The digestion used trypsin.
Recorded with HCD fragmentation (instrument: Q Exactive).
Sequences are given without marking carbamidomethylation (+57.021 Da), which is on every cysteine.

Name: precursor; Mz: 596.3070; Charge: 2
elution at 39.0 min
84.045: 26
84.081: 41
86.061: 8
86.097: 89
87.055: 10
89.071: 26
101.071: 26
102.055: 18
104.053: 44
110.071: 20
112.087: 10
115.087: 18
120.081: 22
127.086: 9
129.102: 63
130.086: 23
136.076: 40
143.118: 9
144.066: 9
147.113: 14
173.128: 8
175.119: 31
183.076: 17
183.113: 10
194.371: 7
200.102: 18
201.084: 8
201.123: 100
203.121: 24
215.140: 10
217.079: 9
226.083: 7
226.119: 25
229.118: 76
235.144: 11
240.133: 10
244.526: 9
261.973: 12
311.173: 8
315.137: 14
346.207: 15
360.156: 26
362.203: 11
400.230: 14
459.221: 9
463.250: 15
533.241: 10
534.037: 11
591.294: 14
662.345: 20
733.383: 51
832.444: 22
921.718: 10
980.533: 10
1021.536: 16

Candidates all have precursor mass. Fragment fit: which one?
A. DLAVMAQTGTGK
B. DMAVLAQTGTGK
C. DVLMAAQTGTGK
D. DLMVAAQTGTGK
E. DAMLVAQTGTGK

Select D (DLMVAAQTGTGK).

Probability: 0.99
Fragment ions: immonium Q-NH3 84.045; immonium K-NH3 84.081; immonium L/I 86.097; immonium Q 101.071; immonium M 104.053; y1-H2O 129.102; y1-NH3 130.086; y1 147.113; int(AQ) 200.102; a2 201.123; b2 229.118; b3 360.156; y4 362.203; b4 459.221; y5 463.250; y7 662.345; y8 733.383; y9 832.444